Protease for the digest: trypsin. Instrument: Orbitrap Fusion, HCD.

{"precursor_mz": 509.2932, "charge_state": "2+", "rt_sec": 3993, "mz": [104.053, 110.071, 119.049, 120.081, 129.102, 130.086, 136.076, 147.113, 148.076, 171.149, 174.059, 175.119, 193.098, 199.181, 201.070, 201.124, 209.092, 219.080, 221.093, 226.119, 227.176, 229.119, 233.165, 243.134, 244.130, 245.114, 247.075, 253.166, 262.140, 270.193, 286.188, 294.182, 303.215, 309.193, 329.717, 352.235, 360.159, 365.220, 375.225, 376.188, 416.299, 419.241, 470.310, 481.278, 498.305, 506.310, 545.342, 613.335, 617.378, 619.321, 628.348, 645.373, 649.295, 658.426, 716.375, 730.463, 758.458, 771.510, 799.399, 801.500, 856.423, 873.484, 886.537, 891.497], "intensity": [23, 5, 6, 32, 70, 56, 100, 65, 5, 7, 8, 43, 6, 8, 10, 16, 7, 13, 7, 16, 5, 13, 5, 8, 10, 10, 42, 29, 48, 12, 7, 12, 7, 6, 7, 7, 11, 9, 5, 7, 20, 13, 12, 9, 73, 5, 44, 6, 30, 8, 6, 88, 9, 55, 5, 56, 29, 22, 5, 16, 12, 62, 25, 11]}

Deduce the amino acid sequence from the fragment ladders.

The precursor ion (m/z 509.2932, charge 2+) has a neutral mass of 1016.572 Da.

With water plus a proton (19.018) as the starting point, the y ladder from the C-terminus reads:
y1 175.119: +156.101 = R
y2 303.215: +128.096 = K
y3 416.299: +113.084 = L/I
y4 545.342: +129.043 = E
y5 658.426: +113.084 = L/I
y6 771.510: +113.084 = L/I
y7 886.537: +115.027 = D
Final y -> MH+: 131.04 = M

For the b series, read from the N-terminus and start from a proton (1.007):
b2 247.075: +246.068 = a gap (could be D + M, in either order)
b3 360.159: +113.084 = L/I

MDILEIKR is the matched peptide, and its calculated mass is 1016.569 Da. These steps cannot tell L from I.

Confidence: 0.99
Fragment ions: y1 = 175.119 | y2 = 303.215 | y3 = 416.299 | y4 = 545.342 | y5 = 658.426 | y5(2+) = 329.717 | y6 = 771.510 | y7 = 886.537 | b2 = 247.075 | b3 = 360.159 | y2-NH3 = 286.188 | a2 = 219.080 | M immonium = 104.053